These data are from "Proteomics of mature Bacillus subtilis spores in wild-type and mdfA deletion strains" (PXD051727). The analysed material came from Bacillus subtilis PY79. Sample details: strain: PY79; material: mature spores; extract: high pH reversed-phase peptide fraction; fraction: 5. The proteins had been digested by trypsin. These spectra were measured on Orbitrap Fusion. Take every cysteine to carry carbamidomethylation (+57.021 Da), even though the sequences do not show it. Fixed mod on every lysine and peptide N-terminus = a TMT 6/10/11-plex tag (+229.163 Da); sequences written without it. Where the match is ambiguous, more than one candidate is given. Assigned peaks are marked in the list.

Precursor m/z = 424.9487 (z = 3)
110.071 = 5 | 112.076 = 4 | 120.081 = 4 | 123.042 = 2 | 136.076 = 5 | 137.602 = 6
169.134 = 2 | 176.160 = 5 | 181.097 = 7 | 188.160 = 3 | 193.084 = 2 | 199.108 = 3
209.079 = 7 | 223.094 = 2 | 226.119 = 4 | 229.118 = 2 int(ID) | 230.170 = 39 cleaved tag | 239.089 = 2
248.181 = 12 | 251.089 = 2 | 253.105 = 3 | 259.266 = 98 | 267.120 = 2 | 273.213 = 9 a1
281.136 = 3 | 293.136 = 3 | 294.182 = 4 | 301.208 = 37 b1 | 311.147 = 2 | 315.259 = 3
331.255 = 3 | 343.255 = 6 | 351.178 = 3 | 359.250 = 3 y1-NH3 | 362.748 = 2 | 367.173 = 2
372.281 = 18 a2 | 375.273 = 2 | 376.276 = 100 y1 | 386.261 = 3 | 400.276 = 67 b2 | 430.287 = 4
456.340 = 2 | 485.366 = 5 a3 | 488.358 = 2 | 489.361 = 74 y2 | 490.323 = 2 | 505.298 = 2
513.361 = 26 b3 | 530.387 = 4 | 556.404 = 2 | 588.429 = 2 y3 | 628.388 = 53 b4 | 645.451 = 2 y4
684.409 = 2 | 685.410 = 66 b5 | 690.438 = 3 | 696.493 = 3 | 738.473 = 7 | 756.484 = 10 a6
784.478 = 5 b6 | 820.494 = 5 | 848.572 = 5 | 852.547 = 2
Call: AVIDGVIK (prob. 99%)
Mods: only the fixed ones
Theoretical neutral mass: 1271.8219 Da
Bond coverage: 7 of 7
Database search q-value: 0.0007
Protein: Phosphate acyltransferase (plsX, P71018)
Location: 16-23
Organism: Bacillus subtilis
Neutral mass: 1271.824 Da
Order taken from the database: none